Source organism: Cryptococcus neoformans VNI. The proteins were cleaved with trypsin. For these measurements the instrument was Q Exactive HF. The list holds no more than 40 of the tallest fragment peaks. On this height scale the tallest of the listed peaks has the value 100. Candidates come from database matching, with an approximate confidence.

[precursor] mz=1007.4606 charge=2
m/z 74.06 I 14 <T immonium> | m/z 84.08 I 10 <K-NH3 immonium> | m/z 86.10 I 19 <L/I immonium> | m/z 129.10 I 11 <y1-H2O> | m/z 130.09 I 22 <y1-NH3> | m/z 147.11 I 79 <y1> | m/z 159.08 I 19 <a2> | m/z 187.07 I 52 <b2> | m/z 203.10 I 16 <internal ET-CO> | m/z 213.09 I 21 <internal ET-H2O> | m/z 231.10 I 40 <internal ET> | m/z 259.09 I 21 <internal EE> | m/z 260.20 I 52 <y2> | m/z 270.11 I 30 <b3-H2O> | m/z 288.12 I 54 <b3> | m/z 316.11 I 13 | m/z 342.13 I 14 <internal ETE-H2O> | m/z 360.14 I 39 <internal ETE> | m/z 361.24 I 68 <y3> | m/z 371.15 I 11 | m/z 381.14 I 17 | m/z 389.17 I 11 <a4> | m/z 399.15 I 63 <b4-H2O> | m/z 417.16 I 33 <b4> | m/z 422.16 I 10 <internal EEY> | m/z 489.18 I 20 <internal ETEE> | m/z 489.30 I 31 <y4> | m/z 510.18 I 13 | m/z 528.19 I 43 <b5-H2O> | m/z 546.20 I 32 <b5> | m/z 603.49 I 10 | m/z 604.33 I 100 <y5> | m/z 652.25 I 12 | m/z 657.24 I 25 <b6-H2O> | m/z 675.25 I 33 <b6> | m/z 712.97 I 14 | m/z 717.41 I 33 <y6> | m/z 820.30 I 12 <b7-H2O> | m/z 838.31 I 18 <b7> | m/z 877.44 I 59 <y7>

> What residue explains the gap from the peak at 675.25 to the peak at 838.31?
A residue mass of 163.06, that of tyrosine (Y), matches the observed gap of 163.06.

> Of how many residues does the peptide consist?
Residue count: 16.

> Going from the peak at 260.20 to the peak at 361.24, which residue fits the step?
That is a gap of 101.04, so it matches threonine (T) (residue mass 101.05).

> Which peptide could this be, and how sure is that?
GETEEEYLWC(cam)IDQTLK (secure)

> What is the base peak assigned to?
The peak at m/z 604.33 belongs to y5, i.e. the last 5 residues (DQTLK), charge 1+.

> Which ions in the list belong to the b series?
b2, b3, b4, b5, b6 and b7.

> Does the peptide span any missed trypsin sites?
Zero.